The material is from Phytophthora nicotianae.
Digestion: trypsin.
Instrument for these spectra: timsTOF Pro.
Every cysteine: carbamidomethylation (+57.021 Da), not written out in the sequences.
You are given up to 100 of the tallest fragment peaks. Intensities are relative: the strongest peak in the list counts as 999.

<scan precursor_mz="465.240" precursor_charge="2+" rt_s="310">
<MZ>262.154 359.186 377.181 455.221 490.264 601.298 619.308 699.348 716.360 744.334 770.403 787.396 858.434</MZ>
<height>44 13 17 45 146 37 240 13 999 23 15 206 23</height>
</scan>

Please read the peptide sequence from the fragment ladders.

The precursor's neutral mass is 928.465 Da, given m/z 465.240 and charge 2+.

y ladder, read from the C-terminal end, beginning with water plus a proton (19.018):
y2 262.154: +243.136 = perhaps D + K, or R + S (order unknown)
y3 377.181: +115.027 = D
y4 490.264: +113.083 = L/I
y5 619.308: +129.044 = E
y6 716.360: +97.052 = P
y7 787.396: +71.036 = A
y8 858.434: +71.038 = A
Final y -> MH+: 71.04 = A

Partial sequence: AAAPELD<243.136>. I and L are not distinguished.

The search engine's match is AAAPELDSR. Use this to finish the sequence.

SR accounts for the 243.136 gap (calc. 243.133).
Peptide mass: 928.461 Da (calculated).

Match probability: 0.99
Assigned peaks: 262.154 = y2, 377.181 = y3, 490.264 = y4, 619.308 = y5, 716.360 = y6, 787.396 = y7, 858.434 = y8, 601.298 = y5-H2O